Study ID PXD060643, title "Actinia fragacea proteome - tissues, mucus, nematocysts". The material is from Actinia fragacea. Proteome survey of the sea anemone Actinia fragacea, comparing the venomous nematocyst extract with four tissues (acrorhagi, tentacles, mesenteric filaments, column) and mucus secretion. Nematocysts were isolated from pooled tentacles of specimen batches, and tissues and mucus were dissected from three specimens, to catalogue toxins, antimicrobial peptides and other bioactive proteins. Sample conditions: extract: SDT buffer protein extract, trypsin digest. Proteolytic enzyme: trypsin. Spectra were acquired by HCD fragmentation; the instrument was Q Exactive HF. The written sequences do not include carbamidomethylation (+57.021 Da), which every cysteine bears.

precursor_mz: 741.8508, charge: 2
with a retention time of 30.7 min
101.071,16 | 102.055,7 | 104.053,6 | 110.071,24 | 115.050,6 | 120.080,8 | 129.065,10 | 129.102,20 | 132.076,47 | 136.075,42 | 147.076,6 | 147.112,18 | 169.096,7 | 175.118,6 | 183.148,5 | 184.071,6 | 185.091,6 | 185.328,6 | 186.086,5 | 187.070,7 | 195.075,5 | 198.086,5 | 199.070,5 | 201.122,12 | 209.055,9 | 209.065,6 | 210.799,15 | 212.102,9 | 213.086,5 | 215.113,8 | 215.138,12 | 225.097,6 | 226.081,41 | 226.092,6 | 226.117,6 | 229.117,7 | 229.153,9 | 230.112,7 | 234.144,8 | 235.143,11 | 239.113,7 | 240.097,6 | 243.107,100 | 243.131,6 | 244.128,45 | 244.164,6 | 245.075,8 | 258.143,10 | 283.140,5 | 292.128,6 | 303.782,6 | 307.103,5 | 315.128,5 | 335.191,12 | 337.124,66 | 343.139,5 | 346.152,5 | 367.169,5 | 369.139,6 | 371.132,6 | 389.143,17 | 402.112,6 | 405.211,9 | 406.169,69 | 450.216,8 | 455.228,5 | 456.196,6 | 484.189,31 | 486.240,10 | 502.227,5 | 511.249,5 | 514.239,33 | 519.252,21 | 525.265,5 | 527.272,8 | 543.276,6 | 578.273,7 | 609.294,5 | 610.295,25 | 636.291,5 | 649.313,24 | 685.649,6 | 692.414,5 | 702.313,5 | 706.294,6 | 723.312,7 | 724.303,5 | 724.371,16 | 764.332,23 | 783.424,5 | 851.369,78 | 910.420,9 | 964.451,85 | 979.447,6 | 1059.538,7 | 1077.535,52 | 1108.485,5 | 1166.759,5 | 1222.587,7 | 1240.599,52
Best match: NQYLLSDAQDTSK
Match confidence: 99%
Modifications: none
Monoisotopic mass: 1481.6998 Da
Precursor mass error: -8.6 ppm
Matched intensity: 52%
Protein: beta-N-acetylhexosaminidase (LOC116300351, A0A6P8IF06)
Cleavage: one end was not made by the enzyme
Order not fixed by the main ion series: N1-Q2
Fragment annotation: 101.07 [immonium Q], 129.10 [y1-18], 136.08 [immonium Y], 147.11 [y1], 187.07 [int(DA)], 201.12 [int(LS)], 215.11 [a2], 225.10 [b2-18], 226.08 [b2-17], 234.14 [y2], 243.11 [b2], 292.13 [int(QY)], 315.13 [int(DAQ)], 335.19 [y3], 389.14 [b3-17], 405.21 [int(QYL)], 406.17 [b3], 450.22 [y4], 502.23 [b4-17], 519.25 [b4], 578.27 [y5], 649.31 [y6], 764.33 [y7], 851.37 [y8], 964.45 [y9], 1077.54 [y10], 1222.59 [y11-18], 1240.60 [y11]